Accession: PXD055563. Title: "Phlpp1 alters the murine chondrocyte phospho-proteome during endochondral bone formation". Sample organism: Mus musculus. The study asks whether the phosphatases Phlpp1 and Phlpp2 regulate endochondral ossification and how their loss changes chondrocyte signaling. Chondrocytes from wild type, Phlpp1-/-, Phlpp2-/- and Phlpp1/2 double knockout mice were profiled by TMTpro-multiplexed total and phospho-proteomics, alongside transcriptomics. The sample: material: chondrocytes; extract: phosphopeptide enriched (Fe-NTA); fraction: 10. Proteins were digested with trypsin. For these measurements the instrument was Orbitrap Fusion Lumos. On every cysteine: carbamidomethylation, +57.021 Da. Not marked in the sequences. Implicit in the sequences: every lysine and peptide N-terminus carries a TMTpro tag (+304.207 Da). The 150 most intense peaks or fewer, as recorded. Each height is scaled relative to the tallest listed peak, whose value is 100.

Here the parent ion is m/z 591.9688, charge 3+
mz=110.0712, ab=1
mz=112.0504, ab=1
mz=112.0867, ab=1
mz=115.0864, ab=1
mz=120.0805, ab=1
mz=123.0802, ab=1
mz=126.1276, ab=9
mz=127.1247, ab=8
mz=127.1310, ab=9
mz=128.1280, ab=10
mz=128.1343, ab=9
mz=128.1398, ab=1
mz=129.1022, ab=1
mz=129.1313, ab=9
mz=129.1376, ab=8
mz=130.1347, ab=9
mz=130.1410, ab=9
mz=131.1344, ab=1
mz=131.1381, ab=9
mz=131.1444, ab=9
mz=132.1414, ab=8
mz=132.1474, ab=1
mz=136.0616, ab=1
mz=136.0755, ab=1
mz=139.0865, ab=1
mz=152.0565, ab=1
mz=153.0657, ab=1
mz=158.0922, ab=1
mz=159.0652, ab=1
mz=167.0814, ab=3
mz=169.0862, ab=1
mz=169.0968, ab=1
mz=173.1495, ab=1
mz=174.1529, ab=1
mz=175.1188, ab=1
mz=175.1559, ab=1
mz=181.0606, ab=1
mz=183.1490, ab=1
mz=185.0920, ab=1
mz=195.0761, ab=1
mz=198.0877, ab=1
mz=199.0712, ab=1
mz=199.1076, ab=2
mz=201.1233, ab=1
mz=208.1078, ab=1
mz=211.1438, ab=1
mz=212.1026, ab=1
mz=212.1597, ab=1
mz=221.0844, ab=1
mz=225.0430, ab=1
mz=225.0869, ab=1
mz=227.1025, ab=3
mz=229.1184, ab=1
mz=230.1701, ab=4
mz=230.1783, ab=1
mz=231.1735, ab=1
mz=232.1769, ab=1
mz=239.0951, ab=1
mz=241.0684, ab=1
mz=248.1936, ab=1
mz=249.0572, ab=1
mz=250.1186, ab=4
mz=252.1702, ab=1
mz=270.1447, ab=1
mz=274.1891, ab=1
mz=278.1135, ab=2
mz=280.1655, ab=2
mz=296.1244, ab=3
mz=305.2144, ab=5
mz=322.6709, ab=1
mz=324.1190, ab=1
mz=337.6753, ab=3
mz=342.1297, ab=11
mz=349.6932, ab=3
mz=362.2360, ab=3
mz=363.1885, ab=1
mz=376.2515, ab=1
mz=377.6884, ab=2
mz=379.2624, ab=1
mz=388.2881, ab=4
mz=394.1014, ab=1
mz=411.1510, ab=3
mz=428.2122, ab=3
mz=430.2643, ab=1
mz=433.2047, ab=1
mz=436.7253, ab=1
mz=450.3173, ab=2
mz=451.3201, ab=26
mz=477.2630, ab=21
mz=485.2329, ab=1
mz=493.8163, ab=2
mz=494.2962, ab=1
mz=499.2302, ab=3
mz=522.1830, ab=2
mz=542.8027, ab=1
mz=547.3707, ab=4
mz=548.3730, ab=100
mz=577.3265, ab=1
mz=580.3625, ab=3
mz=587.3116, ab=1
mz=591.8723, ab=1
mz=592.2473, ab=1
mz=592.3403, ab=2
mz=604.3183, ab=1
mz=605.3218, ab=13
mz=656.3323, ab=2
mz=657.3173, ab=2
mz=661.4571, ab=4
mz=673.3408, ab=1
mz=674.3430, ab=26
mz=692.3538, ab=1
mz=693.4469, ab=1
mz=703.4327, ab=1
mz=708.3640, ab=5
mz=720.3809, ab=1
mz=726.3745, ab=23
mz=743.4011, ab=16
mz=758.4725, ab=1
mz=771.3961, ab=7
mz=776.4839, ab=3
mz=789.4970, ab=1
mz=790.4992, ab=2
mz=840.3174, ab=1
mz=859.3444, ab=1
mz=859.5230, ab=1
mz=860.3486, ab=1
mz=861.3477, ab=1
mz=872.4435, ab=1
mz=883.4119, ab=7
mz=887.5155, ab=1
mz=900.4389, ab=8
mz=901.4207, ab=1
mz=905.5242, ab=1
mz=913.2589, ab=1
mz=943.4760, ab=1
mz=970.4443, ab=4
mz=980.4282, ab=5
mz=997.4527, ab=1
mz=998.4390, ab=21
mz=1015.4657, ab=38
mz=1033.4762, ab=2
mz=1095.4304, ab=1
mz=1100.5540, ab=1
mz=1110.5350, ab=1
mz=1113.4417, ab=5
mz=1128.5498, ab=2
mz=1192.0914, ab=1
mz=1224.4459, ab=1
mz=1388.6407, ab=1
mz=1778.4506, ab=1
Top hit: GDQS(+79.97)PEDLPK
How sure: 0.99
Mods: phosphorylation on S4
Matched intensity: 68%
From protein: IQ domain-containing protein E (Iqce, Q6PCQ0)
Organism: Mus musculus
Observed mass: 1772.885 Da
Stretches of unproven order: S4-P5
Peak identities: y1 = 451.32 | y2 = 548.37 | y3 = 661.46 | y4 = 776.48 | y5 = 905.52 | b1 = 362.24 | b2 = 477.26 | b3 = 605.32 | b7 = 1113.44 | y4-H2O = 758.47 | y5-H2O = 887.52 | b3-H2O = 587.31 | b4-H3PO4 = 674.34 | b5-H3PO4 = 771.40 | b6-H3PO4 = 900.44 | b7-H3PO4 = 1015.47 | b7-H2O = 1095.43 | b8-H3PO4 = 1128.55 | a3 = 577.33 | internal-LP-CO = 183.15 | internal-PE-CO = 199.11 | internal-DL-CO = 201.12 | internal-LP = 211.14 | internal-PE = 227.10 | internal-DL = 229.12 | internal-PED-H2O = 324.12 | internal-PED = 342.13 | internal-S(+79.97)PE = 394.10 | cleaved tag = 305.21 | reporter ion = 126.13 | reporter ion = 127.12 | reporter ion = 127.13 | reporter ion = 128.13 | reporter ion = 128.13 | reporter ion = 128.14 | reporter ion = 129.13 | reporter ion = 129.14 | reporter ion = 130.13 | reporter ion = 130.14 | reporter ion = 131.13 | reporter ion = 131.14 | reporter ion = 131.14 | reporter ion = 132.14 | reporter ion = 132.15